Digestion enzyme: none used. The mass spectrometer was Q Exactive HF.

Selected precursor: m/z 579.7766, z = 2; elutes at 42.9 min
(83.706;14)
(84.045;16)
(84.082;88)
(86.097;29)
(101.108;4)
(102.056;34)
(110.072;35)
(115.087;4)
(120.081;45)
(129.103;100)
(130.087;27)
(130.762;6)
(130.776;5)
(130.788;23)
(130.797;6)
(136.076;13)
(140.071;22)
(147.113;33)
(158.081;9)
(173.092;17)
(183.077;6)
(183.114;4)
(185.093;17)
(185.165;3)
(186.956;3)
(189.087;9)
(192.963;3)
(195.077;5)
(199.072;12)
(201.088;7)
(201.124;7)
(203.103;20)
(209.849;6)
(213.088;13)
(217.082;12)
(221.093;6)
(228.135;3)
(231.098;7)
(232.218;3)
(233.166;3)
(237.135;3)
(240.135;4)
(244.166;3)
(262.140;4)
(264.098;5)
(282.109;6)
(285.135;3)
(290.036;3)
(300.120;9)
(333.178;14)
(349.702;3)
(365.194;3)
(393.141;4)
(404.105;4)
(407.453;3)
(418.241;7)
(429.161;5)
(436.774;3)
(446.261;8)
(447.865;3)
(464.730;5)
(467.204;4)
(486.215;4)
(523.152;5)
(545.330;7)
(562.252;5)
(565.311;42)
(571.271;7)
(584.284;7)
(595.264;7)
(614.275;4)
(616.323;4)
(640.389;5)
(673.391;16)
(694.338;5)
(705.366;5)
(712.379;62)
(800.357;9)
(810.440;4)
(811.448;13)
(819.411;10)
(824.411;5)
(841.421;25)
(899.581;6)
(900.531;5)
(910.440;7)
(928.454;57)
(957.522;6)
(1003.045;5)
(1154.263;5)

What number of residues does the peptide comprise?
9 amino acid residues.

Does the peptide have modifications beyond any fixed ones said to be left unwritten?
Modifications to report: none.

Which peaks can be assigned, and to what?
147.113 [y1 +K]; 262.140 [y2 +D]; 418.241 [y3 +R]; 565.311 [y4 +F]; 712.379 [y5 +F]; 841.421 [y6 +E]; 928.454 [y7 +S]; 464.730 [y7^2]; 231.098 [b2 +ET]; 129.103 [y1-18]; 130.087 [y1-17]; 910.440 [y7-18]; 213.088 [b2-18]; 300.120 [b3-18]; 429.161 [b4-18]; 102.056 [a1]; 203.103 [a2]; 84.045 [E-18 immonium]; 84.082 [K-17 immonium]; 101.108 [K immonium]; 120.081 [F immonium]

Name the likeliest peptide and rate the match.
ETSEFFRDK (confidence 0.99)
Probably co-isolated: EAFHQVLGEK/2 at m/z 579.30, with 201.088 [b2]; 333.178 [y3]; 446.261 [y4]; 545.330 [y5]; 673.391 [y6]; 957.522 [y8]